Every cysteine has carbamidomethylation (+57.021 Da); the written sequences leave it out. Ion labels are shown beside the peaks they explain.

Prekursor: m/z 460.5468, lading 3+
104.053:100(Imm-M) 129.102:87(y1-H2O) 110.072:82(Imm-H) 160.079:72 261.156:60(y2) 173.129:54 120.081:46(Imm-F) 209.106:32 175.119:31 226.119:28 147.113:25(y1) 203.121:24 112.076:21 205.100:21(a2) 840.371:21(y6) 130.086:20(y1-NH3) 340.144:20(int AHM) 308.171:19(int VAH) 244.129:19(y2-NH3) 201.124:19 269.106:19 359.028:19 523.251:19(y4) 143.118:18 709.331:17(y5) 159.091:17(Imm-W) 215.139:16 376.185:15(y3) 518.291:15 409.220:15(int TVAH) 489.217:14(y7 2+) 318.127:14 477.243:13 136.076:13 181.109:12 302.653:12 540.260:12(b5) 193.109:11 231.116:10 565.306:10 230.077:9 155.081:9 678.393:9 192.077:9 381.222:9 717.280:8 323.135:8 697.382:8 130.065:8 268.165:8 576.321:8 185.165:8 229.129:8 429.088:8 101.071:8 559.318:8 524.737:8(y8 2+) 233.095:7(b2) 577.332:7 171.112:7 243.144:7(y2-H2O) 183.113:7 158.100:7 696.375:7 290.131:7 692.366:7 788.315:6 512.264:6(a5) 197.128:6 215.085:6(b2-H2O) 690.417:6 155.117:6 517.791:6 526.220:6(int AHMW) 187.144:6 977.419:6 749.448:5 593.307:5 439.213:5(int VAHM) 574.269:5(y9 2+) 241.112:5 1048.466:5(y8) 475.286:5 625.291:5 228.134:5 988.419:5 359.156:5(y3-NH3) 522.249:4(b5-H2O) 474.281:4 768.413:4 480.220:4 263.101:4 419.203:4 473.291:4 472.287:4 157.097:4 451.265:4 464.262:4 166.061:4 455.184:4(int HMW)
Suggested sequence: MTVAHMWFDNK - 99%
PTMs: none
Formula: C62H90N16O16S2
Explained intensity: 48%
Backbone bonds with an ion: 9 of 10
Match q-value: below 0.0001
Measured neutral mass: 1378.619 Da

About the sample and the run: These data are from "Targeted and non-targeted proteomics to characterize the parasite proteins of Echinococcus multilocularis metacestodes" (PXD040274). In terms of species, the sample is from Echinococcus multilocularis. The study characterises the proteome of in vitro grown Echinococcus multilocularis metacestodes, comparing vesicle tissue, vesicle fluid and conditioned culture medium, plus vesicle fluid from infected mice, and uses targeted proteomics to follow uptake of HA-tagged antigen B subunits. The sample: material: metacestode vesicle tissue; method: nanoLC C18, Q Exactive, data-dependent label-free. The sample was digested using trypsin. Ions fragmented via HCD.